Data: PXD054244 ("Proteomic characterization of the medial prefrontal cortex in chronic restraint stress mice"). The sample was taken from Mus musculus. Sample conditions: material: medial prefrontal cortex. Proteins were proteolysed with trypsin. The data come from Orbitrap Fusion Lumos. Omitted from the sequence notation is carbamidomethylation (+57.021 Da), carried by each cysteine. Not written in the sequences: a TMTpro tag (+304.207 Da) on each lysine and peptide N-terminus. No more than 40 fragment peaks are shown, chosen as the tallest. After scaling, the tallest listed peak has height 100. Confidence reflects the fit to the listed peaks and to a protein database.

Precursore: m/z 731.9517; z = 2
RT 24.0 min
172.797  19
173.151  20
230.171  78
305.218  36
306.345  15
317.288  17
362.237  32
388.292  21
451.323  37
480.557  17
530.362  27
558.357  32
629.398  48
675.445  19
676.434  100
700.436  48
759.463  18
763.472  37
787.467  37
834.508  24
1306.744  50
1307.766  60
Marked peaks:
| m/z | ion |
|---|---|
| 451.323 | y1 +K |
| 676.434 | y3 +PQ |
| 763.472 | y4 +S |
| 834.508 | y5 +A |
| 362.237 | b1 +G |
| 558.357 | b3 +PV |
| 629.398 | b4 +A |
| 700.436 | b5 +A |
| 787.467 | b6 +S |
| 530.362 | a3 |
| 305.218 | tag ion |
Top hit: GPVAASPQK, probability 99%
Formula: C53[13C]14H113N13[15N]4O18
Precursor mass error: +6.0 ppm
Share of listed intensity explained: 58%
Backbone bonds with an ion: 6 of 8
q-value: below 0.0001
Residues the ladder does not order: P2-V3, P7-Q8